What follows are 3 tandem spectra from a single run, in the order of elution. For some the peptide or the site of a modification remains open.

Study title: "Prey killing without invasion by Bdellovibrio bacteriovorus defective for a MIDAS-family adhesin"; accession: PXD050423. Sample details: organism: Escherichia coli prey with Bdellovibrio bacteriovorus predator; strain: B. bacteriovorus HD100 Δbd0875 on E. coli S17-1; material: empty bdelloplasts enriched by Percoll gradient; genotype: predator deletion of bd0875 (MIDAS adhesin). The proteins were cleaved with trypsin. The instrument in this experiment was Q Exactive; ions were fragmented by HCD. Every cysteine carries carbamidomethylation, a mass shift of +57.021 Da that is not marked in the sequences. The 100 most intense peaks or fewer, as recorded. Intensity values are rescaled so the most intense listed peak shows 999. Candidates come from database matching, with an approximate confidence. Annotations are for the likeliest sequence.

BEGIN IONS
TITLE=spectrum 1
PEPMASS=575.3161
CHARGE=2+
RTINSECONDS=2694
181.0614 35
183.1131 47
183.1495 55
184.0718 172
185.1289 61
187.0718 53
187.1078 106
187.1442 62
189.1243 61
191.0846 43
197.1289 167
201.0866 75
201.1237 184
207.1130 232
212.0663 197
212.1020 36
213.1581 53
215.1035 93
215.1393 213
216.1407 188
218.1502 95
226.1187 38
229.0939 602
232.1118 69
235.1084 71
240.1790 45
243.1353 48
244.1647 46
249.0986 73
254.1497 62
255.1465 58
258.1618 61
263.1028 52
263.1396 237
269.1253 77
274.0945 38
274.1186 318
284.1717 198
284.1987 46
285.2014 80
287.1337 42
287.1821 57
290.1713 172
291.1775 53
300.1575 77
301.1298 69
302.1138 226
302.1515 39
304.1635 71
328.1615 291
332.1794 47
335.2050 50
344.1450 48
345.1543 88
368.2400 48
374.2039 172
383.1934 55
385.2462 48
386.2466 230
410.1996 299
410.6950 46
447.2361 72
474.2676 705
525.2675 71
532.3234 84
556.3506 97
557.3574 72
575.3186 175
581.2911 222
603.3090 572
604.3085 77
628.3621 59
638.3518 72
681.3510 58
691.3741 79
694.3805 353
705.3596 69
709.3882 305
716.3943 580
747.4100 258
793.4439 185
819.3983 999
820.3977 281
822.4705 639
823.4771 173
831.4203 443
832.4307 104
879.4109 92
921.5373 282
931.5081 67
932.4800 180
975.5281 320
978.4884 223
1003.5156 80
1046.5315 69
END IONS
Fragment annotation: b8 = 819.3983 | y8 = 822.4705 | b2 = 229.0939 | a10 = 975.5281 | y7 = 709.3882 | b3 = 328.1615 | y9 = 921.5373 | b8 13C = 820.3977 | y5++ = 263.1396 | b2-NH3 = 212.0663 | y2-NH3 = 201.1237 | b9 = 932.4800 | precursor++ = 575.3186 | y8 13C = 823.4771 | y2 = 218.1502 | b10 = 1003.5156 | y7-H2O = 691.3741 | y6 = 638.3518 | y5 = 525.2675 | internal VLA = 284.1987
Peptide call: NNVLALGDLAK with a sodium ion in place of a proton (+21.982 Da) (unlocalised)
Reliability: highly likely

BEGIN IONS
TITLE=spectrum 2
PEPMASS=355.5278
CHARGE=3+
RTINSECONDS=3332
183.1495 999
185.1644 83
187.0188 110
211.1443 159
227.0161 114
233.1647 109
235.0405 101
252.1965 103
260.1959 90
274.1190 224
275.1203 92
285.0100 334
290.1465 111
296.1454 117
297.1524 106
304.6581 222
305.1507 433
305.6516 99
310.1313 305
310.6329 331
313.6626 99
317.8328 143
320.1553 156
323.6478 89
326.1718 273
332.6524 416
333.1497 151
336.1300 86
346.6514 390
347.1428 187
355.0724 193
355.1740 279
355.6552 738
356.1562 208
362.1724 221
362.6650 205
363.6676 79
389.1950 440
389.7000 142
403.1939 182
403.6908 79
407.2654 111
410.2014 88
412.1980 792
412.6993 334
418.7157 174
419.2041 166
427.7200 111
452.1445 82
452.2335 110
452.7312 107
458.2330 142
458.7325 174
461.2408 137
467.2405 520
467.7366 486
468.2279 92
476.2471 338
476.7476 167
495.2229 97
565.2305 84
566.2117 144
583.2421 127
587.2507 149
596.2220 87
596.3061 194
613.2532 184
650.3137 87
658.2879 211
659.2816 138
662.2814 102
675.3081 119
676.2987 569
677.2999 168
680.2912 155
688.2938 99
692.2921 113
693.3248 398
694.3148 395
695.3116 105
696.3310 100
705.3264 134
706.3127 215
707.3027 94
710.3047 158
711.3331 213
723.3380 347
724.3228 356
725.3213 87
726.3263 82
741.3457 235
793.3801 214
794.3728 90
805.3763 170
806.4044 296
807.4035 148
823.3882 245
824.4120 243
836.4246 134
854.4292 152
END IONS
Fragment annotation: a2 = 183.1495 | y8-H2O++ = 467.2405 | y6-NH3 = 724.3228 | y6-H2O = 723.3380 | y8++ = 476.2471 | y6 = 741.3457 | y6-H2O++ = 362.1724 | y6-NH3++ = 362.6650 | y7-H2O++ = 418.7157 | b7 = 805.3763 | y8++ 13C = 476.7476 | y7-NH3++ = 419.2041 | b2 = 211.1443 | y7 = 854.4292 | y8+++ = 317.8328 | y7-H2O = 836.4246 | internal PID(+37.95)LSQ = 692.2921 | y7++ = 427.7200 | y2 = 260.1959 | y6-NH3 13C = 725.3213 | y6-NH3 13C2 = 726.3263
Peptide call: LPIDLSQLK, carrying a calcium ion in place of two protons (+37.947 Da) at an undetermined site
Reliability: more likely than not

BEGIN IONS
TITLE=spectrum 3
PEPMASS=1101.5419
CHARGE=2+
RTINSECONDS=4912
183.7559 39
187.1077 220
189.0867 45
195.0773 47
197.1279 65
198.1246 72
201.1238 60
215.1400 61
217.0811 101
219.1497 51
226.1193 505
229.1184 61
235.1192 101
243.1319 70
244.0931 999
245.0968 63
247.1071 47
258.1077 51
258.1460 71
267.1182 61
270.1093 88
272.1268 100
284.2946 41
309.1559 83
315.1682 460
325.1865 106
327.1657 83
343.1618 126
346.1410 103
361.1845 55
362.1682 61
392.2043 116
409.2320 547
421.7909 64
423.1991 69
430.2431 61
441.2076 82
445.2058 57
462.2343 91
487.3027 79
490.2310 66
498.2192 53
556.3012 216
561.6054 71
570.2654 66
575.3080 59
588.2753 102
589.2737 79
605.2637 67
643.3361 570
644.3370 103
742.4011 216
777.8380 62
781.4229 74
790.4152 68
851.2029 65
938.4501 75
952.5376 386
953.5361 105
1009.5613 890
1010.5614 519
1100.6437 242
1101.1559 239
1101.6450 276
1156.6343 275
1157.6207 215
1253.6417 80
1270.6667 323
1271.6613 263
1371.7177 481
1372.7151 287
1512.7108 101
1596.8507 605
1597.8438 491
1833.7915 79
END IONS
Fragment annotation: b3 = 244.0931 | y9 = 1009.5613 | y14 = 1596.8507 | y5 = 643.3361 | y3 = 409.2320 | y9 13C = 1010.5614 | internal PQ = 226.1193 | y14 13C = 1597.8438 | y12 = 1371.7177 | a4 = 315.1682 | y8 = 952.5376 | y11 = 1270.6667 | y12 13C = 1372.7151 | y10 = 1156.6343 | y11 13C = 1271.6613 | internal VS = 187.1077 | y4 = 556.3012 | y6 = 742.4011 | b4 = 343.1618 | y3-NH3 = 392.2043 | y8 13C = 953.5361 | y5 13C = 644.3370 | internal PQTNF = 588.2753 | internal PH = 235.1192 | internal GDV = 272.1268 | a5 = 462.2343 | internal PQT-H2O = 309.1559 | internal PQT = 327.1657 | internal PQTN = 441.2076 | y11-NH3 = 1253.6417 | internal PQTNF 13C = 589.2737 | internal PQ-CO = 198.1246 | y14-NH3++ = 790.4152 | b6 = 605.2637 | b5 = 490.2310 | b3 13C = 245.0968
Peptide call: AGDVFDPQTNFGPLVSFPHR selected as M+1
Reliability: almost certain
PTMs: none; Chemical formula: C101H145N27O29; Stretches of unproven order: A1-D3, P7-Q8, P13-L14, P18-R20